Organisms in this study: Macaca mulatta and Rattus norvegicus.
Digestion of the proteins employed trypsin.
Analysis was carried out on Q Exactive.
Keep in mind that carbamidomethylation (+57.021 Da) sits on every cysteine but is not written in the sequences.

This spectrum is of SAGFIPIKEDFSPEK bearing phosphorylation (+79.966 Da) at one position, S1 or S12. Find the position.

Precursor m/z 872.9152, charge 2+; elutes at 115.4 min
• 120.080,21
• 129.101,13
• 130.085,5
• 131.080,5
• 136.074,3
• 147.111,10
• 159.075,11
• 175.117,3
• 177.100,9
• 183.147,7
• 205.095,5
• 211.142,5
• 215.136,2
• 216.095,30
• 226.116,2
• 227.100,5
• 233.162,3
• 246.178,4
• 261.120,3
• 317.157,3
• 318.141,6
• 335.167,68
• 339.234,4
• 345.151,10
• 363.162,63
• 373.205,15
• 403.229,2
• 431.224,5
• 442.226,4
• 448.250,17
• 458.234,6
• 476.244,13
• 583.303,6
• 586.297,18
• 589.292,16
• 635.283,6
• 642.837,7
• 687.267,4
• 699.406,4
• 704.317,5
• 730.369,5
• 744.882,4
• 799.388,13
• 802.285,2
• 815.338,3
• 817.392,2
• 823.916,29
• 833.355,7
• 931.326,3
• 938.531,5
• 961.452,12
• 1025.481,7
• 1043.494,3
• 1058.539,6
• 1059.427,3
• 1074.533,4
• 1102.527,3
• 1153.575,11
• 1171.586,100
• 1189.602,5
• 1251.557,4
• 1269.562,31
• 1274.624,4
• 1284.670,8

A modification at S12 accounts for b3+ at 216.095, b4+ at 363.162 and y10+ at 1269.562, whereas one at S1 does not. The site is S12, and the peptide is written SAGFIPIKEDFS(+79.97)PEK.

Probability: 99%
Peak identities:
120.08,F immonium
129.10,y1-H2O+
130.09,y1-NH3+
131.08,a2+
147.11,y1+
159.08,b2+
177.10,internal-GF-CO
183.15,internal-IP-CO
205.10,internal-GF
211.14,internal-IP
216.10,b3+
227.10,internal-PE
335.17,a4+
339.23,internal-PIK
345.15,b4-H2O+
363.16,b4+
373.21,y3+
442.23,y4-H3PO4+
448.25,a5+
458.23,b5-H2O+
476.24,b5+
583.30,internal-PIKED
586.30,y10-H3PO4++
589.29,y5-H3PO4+
635.28,y10++
642.84,y11-H3PO4++
687.27,y5+
704.32,y6-H3PO4+
730.37,internal-PIKEDF
744.88,y13-H3PO4++
802.29,y6+
823.92,precursor-H3PO4++
833.36,y7-H3PO4+
931.33,y7+
961.45,y8-H3PO4+
1058.54,b10+
1059.43,y8+
1074.53,y9-H3PO4+
1171.59,y10-H3PO4+
1251.56,y10-H2O+
1269.56,y10+
1274.62,b12-H3PO4+
1284.67,y11-H3PO4+